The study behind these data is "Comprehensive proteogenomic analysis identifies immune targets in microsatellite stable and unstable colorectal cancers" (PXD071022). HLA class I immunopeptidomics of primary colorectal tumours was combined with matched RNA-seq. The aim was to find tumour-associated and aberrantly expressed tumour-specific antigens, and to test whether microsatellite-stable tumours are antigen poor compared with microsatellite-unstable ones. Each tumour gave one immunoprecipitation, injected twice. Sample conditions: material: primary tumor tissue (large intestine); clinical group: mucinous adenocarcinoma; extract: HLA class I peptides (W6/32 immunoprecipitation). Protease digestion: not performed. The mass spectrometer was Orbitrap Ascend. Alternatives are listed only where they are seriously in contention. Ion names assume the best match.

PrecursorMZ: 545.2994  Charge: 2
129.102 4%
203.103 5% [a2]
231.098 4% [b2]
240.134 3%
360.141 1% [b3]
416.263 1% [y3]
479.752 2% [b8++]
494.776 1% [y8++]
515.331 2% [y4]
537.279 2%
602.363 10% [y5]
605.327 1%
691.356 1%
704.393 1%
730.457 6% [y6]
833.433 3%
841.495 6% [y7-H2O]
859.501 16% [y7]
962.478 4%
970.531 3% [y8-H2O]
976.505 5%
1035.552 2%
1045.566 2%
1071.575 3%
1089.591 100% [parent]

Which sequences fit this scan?
TEEKSVRQI, 0.99

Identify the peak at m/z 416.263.
Ion y3 is the peak at m/z 416.263: the last 3 residues (RQI), charge 1+.

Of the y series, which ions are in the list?
y3, y4, y5, y6, y7 and y8.

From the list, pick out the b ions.
b2, b3 and b8.